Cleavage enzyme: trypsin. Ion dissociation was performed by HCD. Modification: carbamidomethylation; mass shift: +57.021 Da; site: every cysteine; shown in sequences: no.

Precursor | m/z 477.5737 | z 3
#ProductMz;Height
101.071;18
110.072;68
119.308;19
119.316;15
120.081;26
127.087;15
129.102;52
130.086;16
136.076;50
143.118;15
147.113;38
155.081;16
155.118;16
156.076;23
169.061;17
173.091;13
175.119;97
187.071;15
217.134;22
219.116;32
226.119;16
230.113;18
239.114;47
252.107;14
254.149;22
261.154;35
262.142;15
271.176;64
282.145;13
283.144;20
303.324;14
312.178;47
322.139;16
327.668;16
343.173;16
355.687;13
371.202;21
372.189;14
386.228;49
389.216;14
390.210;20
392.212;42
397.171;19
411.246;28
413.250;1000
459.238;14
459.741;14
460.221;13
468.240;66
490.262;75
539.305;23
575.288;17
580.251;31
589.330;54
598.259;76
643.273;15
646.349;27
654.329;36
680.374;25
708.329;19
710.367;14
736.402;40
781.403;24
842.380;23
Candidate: THNSTGPFVTQNK (very high)
Elemental formula: C61H95N19O21
Calculated monoisotopic mass: 1429.6950 Da
Error: +3.0 ppm
Backbone bonds with an ion: 8 of 12
Measured neutral mass: 1429.699 Da
Cleavage: one end was not made by the enzyme
Order taken from the database: T1-H2, N3-G6
Peaks accounted for:
* 147.113 = y1
* 261.154 = y2
* 389.216 = y3
* 490.262 = y4
* 589.330 = y5
* 736.402 = y6
* 239.114 = b2
* 598.259 = b6
* 842.380 = b8
* 129.102 = y1-H2O
* 130.086 = y1-NH3
* 371.202 = y3-H2O
* 372.189 = y3-NH3
* 580.251 = b6-H2O
* 101.071 = immonium Q
* 110.072 = immonium H
* 120.081 = immonium F